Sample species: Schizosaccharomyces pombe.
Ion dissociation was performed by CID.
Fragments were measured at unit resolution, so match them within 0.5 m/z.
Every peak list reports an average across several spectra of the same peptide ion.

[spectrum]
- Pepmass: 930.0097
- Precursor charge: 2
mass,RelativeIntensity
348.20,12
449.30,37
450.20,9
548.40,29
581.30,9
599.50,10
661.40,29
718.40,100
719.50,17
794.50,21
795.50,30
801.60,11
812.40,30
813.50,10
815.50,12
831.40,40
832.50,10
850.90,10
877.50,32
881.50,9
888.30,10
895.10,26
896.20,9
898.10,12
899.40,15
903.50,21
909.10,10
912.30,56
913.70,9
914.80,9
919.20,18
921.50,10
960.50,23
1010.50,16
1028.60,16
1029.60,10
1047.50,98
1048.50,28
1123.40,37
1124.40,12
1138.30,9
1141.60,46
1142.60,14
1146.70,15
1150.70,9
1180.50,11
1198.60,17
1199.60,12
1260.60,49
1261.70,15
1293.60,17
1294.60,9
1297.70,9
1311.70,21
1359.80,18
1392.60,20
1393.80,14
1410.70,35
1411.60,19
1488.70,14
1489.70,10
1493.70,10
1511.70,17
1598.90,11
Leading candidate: GTVIEVNVSELGLVTSGGK (secure)
Monoisotopic mass: 1858.0048 Da; Matched intensity: 73%; Source protein: Ribosome biogenesis protein nsa2 (nsa2, Q9UU79); Location: 217-235; Protein's organism: Schizosaccharomyces pombe
Assigned peaks: 718.40 is y8; 1047.50 is y11; 1260.60 is y13; 1141.60 is b11; 831.40 is y9; 449.30 is y5; 1410.70 is b14; 795.50 is b8-NH3; 812.40 is b8; 548.40 is y6; 661.40 is y7; 1048.50 is y11 isotope; 960.50 is y10; 1311.70 is b13; 794.50 is b8-H2O; 1411.60 is b14 isotope; 1359.80 is y14; 1511.70 is b15; 1293.60 is b13-H2O; 719.50 is y8 isotope; 1198.60 is b12; 1010.50 is b10-H2O; 1028.60 is b10; 1146.70 is y12; 899.40 is b9; 1261.70 is y13 isotope; 1488.70 is y15; 1142.60 is b11 isotope; 348.20 is y4; 1199.60 is b12 isotope; 1598.90 is b16; 1180.50 is b12-H2O; 801.60 is y16++; 850.90 is y17++; 832.50 is y9 isotope; 1493.70 is b15-H2O; 1029.60 is b10 isotope; 1489.70 is y15 isotope; 881.50 is b9-H2O; 581.30 is b6-H2O; 1294.60 is b13-H2O isotope; 450.20 is y5 isotope